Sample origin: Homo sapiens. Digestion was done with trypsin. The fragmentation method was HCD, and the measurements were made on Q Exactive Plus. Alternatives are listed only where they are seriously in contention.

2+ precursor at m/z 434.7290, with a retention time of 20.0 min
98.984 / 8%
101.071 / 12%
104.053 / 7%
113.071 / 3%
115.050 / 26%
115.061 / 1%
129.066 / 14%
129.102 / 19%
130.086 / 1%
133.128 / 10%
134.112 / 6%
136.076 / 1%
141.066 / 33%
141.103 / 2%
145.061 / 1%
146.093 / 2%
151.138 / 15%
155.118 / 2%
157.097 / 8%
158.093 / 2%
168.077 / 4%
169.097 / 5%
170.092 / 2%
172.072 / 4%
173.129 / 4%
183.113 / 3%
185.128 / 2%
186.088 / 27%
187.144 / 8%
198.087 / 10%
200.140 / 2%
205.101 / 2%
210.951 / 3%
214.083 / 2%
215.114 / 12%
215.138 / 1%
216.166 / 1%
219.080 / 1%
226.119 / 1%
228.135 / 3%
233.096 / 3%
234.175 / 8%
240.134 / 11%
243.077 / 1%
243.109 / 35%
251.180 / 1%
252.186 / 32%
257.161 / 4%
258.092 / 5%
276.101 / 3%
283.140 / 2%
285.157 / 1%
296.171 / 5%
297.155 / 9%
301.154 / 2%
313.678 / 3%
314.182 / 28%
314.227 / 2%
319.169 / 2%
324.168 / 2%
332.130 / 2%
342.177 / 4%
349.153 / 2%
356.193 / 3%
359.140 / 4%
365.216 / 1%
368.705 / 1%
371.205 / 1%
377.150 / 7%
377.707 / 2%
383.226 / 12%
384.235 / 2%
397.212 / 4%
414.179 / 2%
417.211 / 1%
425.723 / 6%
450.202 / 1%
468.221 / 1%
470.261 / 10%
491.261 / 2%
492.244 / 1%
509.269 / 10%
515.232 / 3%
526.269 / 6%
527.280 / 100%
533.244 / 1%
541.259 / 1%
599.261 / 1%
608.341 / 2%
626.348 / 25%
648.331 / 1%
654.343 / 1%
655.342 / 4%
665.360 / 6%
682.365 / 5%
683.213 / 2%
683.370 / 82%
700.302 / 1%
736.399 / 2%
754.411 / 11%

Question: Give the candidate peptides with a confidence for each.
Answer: GGAGVGSMTK(+4)
Conf.: secure

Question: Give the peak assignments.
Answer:
151.138	y_1+
252.186	y_2+
383.226	y_3+
470.261	y_4+
527.280	y_5+
626.348	y_6+
313.678	y_6++
683.370	y_7+
754.411	y_8+
377.707	y_8++
115.050	b_2+
186.088	b_3+
243.109	b_4+
342.177	b_5+
133.128	y_1-H2O+
134.112	y_1-NH3+
234.175	y_2-H2O+
365.216	y_3-H2O+
509.269	y_5-H2O+
608.341	y_6-H2O+
665.360	y_7-H2O+
736.399	y_8-H2O+
368.705	y_8-H2O++
397.212	y_9-H2O++
168.077	b_3-H2O+
324.168	b_5-H2O+
468.221	b_7-H2O+
599.261	b_8-H2O+
700.302	b_9-H2O+
158.093	a_3+
215.114	a_4+
314.182	a_5+
425.723	prec-H2O++
101.071	internal GA-CO
129.066	internal GA
129.102	internal GV-CO
145.061	internal GS
157.097	internal GV
205.101	internal MT-CO
219.080	internal SM
228.135	internal AGV
233.096	internal MT
258.092	internal GSM-H2O
276.101	internal GSM
285.157	internal GAGV
377.150	internal GSMT
104.053	imm(M)

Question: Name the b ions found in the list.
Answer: b2, b3, b4 and b5.

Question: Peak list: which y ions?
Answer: y1, y2, y3, y4, y5, y6, y7 and y8.